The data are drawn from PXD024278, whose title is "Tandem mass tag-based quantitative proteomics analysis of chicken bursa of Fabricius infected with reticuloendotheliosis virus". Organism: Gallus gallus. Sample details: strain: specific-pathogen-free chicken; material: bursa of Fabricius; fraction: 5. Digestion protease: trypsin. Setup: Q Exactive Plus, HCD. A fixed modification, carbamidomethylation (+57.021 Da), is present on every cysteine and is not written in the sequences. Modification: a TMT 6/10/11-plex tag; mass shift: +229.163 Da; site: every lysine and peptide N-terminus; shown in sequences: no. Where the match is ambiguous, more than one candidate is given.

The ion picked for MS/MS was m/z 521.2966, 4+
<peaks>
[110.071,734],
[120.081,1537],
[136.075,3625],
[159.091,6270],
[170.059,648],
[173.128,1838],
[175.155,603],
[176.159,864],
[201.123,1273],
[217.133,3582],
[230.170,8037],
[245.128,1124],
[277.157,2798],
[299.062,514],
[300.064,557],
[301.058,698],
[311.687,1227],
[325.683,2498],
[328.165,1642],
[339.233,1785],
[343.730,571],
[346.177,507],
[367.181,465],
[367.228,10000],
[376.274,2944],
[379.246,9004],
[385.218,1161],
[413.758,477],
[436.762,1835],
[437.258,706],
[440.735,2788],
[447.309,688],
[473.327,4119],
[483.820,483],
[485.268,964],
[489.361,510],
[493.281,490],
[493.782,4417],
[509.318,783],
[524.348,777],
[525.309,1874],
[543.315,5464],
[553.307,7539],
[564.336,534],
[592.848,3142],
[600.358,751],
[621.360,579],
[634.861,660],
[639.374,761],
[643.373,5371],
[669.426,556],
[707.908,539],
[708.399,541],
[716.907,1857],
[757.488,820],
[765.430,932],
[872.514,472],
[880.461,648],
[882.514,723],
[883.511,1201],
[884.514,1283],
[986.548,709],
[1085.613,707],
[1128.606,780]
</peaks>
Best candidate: HWPFTVVNDAGRPK, 99%
PTMs: only the fixed ones; Cleavages seen: 12 of 13; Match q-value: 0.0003; Species: Gallus gallus; Observed mass: 2081.157 Da; Order not shown by the fragments: G11-R12
Fragment annotation:
367.228,b1
379.246,y5++
230.170,cleaved tag
553.307,b2
159.091,W immonium
543.315,y8++
643.373,y10++
493.782,y7++
473.327,y2
217.133,int. PF-CO
592.848,y9++
376.274,y1
277.157,b2++
440.735,b5-H2O++
325.683,b3++
525.309,a2
716.907,y11++
173.128,int. TV-CO
436.762,y6++
339.233,a1
328.165,int. PFT-H2O
120.081,F immonium
201.123,int. TV
245.128,int. PF
485.268,y7-NH3++
765.430,y12++
757.488,y5
110.071,H immonium
986.548,y7
1085.613,y8
634.861,y10-NH3++
880.461,b5-H2O
343.730,y4++
669.426,y4-NH3
708.399,y11-NH3++
707.908,y11-H2O++
346.177,int. PFT
872.514,y6